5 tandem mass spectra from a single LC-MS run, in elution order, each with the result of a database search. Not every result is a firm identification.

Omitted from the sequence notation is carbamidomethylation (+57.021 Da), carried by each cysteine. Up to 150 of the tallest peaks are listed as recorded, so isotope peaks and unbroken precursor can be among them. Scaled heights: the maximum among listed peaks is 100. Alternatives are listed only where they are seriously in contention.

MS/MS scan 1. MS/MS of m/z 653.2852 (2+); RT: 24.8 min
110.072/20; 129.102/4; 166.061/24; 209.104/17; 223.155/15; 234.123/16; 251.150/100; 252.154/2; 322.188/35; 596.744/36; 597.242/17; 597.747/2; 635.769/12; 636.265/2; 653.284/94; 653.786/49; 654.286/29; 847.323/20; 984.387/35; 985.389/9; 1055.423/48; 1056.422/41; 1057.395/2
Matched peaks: y7 (847.323), y8 (984.387), y9 (1055.423), y10^2+ (596.744), b2 (251.150), b3 (322.188), y1-18 (129.102), a2 (223.155), precursor^2+ (653.284), internal HA (209.104), immonium H (110.072), b2 isotope (252.154), y10^2+ isotope (597.242), y10^2+ 2nd isotope (597.747), precursor^2+ isotope (653.786), precursor^2+ 2nd isotope (654.286), y8 isotope (985.389), y9 isotope (1056.422)
Rank 1: LHAHDEAN(-17.03)QCK
Conf.: less likely, 25%
Runners-up: LHAHDEANQ(-17.03)CK [less likely, 10%]
The doubt is over which residue is modified.

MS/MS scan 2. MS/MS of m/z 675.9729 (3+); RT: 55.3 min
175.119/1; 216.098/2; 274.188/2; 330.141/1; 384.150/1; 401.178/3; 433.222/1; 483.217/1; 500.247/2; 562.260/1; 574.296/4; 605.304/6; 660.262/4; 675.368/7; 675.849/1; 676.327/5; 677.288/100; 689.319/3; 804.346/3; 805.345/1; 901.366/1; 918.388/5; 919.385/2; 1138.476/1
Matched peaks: y1 (175.119), y2 (274.188), y5 (574.296), y6 (689.319), y7 (804.346), y8 (918.388), y10 (1138.476), y4-17 (500.247), y8-17 (901.366), y7 isotope (805.345), y8 isotope (919.385)
Rank 1: TSDNVRVNGYNDDGNEVR as its M+2 isotope
Conf.: more likely than not, 65%
Runners-up: TSDNVRVN(+0.98)GYNDDGNEVR as its M+1 isotope [less likely, 20%]
The 1 Da shift has two readings: isotope or deamidation.
Organism: Pseudomonas putida

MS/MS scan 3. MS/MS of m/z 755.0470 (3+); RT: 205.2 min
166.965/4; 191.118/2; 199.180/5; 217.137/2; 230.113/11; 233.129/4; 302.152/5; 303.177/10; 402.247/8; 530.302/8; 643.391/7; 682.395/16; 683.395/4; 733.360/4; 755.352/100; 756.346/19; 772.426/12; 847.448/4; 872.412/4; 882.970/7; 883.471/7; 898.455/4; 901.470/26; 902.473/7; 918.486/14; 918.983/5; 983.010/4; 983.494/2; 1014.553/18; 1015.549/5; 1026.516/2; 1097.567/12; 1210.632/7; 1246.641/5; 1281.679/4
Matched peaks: y3 (303.177), y4 (402.247), y5 (530.302), y6 (643.391), y7 (772.426), y8 (901.470), y9 (1014.553), b2 (230.113), b8 (872.412), y8 isotope (902.473), y9 isotope (1015.549)
Rank 1: TQESAQQVQTM(+15.99)IEELQVGAR as its M+1 isotope
Conf.: highly likely, 90%
Organism: Pseudomonas putida
Residues the ladder does not order: T1-Q2, E3-V8, Q9-M11, G18-R20

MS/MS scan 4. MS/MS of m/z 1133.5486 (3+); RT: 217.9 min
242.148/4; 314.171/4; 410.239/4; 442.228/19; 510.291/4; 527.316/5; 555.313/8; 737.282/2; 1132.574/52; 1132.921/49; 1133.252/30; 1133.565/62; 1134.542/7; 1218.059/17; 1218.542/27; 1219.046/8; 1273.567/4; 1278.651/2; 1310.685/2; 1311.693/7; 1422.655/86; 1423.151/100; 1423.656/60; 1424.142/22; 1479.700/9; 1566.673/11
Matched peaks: y6 (737.282), y13 (1566.673), y21^2+ (1218.059), y25^2+ (1422.655), b3 (242.148), b5 (442.228), b6 (555.313), y22-17^2+ (1273.567), a6 (527.316), internal ALE (314.171), internal PALQ (410.239), y25^2+ isotope (1423.151), y25^2+ 2nd isotope (1423.656)
Rank 1: GALEALPALQPSEIDLVN(+0.98)GLRLDCDCDDATR
Conf.: about even, 60%

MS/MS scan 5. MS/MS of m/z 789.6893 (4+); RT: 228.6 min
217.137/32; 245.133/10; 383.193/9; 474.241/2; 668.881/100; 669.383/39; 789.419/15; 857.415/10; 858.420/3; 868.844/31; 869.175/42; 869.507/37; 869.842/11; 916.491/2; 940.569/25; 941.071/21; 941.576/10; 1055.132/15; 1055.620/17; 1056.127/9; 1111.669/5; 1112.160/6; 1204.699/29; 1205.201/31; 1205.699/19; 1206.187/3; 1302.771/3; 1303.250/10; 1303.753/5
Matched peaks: y16^2+ (940.569), y18^2+ (1055.132), y19^2+ (1111.669), y21^2+ (1204.699), y23^2+ (1302.771), y23^3+ (868.844), b2 (245.133), a2 (217.137), internal PVGE (383.193), y23^3+ isotope (869.175), y23^3+ 2nd isotope (869.507), y23^3+ 3rd isotope (869.842), y16^2+ isotope (941.071), y16^2+ 2nd isotope (941.576), y21^2+ isotope (1205.201), y21^2+ 2nd isotope (1205.699)
Rank 1: MLSSMPVGEITQPIRIPNGFIILKLEEK as its M+2 isotope
Conf.: about even, 60%

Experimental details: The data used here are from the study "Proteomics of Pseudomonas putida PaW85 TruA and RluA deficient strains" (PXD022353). The origin of the sample is Pseudomonas putida KT2440. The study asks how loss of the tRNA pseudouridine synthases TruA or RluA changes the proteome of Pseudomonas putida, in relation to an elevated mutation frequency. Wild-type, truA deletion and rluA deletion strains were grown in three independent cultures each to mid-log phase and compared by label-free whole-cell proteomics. Recorded for this sample: strain: PaW85 (KT2440 isogenic); material: whole cells; genotype: truA deletion; medium: M9 glucose + casamino acids; time: mid-log phase. The peptides come from proteins digested with trypsin. The experiment used LTQ Orbitrap XL as its mass spectrometer.